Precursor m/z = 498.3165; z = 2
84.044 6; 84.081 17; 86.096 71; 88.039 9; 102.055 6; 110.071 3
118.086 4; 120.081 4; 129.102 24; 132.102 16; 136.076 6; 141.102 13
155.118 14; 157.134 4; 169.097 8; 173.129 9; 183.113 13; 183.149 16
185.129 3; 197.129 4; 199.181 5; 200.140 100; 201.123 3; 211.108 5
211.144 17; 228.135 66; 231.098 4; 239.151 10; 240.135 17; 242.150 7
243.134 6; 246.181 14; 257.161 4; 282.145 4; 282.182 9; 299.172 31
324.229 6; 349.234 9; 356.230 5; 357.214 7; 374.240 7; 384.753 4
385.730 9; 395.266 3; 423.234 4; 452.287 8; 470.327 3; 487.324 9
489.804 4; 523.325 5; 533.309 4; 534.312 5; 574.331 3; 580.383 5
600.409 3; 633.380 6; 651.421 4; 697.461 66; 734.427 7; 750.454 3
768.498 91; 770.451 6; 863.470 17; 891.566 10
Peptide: NIAPIIQKV 99%
PTMs: none; Chemical formula: C46H82N12O12; Calculated monoisotopic mass: 994.6175 Da; Mass error: +0.9 ppm; Matched intensity: 73%; Cleavages seen: 7 of 8; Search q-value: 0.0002; Organism: Homo sapiens; Order taken from the database: N1-I2
Peak assignments: [(84.04, "immonium Q-NH3"), (84.08, "immonium K-NH3"), (86.10, "immonium L/I"), (118.09, "y1"), (141.10, "int(AP-CO)"), (157.13, "int(IA-CO)"), (169.10, "int(AP)"), (183.15, "int(PI-CO)"), (185.13, "int(IA)"), (200.14, "a2"), (211.11, "b2-NH3"), (211.14, "int(PI)"), (228.14, "b2"), (242.15, "int(IQ)"), (246.18, "y2"), (257.16, "int(QK)"), (282.15, "b3-NH3"), (282.18, "int(IAP)"), (299.17, "b3"), (324.23, "int(PII)"), (349.23, "y6++"), (356.23, "y3-H2O"), (357.21, "y3-NH3"), (374.24, "y3"), (384.75, "y7++"), (395.27, "int(IAPI)"), (452.29, "int(PIIQ)"), (487.32, "y4"), (489.80, "prec-NH3++"), (580.38, "int(PIIQK)"), (600.41, "y5"), (697.46, "y6"), (750.45, "b7"), (768.50, "y7")]

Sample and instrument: The sample was sourced from Homo sapiens. Recorded for this sample: run type: fraction series; strain: SK-N-MC expressing HLA-A*02:01; material: cells; health: Ewing sarcoma; treatment: interferon gamma; dose: 100 IU/mL; time: 24 h; extract: HLA class I peptides (bb7.2 immunoprecipitation); fraction: 9. Undigested sample; no protease applied. The instrument in this experiment was Orbitrap Fusion; ions were fragmented by HCD.